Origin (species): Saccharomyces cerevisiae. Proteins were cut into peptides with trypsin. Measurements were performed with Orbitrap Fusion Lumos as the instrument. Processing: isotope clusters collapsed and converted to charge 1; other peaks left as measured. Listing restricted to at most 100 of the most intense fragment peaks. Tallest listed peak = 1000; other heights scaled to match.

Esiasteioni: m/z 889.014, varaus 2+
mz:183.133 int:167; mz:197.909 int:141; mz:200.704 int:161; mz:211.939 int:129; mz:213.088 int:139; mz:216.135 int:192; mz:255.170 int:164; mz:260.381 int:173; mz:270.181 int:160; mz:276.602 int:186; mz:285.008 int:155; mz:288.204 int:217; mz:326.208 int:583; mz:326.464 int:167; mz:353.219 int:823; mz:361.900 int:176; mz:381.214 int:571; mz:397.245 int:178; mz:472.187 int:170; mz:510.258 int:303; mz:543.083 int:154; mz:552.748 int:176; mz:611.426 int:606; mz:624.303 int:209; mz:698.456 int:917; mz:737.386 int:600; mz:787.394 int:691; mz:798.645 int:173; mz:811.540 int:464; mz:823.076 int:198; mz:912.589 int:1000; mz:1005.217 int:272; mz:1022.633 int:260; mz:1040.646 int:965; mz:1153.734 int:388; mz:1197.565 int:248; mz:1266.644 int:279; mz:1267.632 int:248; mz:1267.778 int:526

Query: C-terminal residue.
The residue is arginine (R).

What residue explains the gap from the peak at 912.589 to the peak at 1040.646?
Measured gap 128.057 versus residue mass 128.059: a match to glutamine (Q).

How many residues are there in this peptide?
Length: 16 residues.

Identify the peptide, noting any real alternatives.
[-17.0265]-QIGVENLQTLSPLILR
Certainty: firm

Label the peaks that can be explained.
288.204 = y2, 611.426 = y5, 698.456 = y6, 811.540 = y7, 912.589 = y8, 1040.646 = y9, 1153.734 = y10, 1267.778 = y11, 381.214 = b4, 510.258 = b5, 624.303 = b6, 737.386 = b7, 1022.633 = y9-18, 353.219 = a4, 270.181 = IGV internal

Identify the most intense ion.
The ion observed at m/z 912.589 is y8. It represents the last 8 residues (TLSPLILR), charge 1+.

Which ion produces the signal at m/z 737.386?
The m/z 737.386 peak is b7, meaning the first 7 residues (QIGVENL), charge 1+.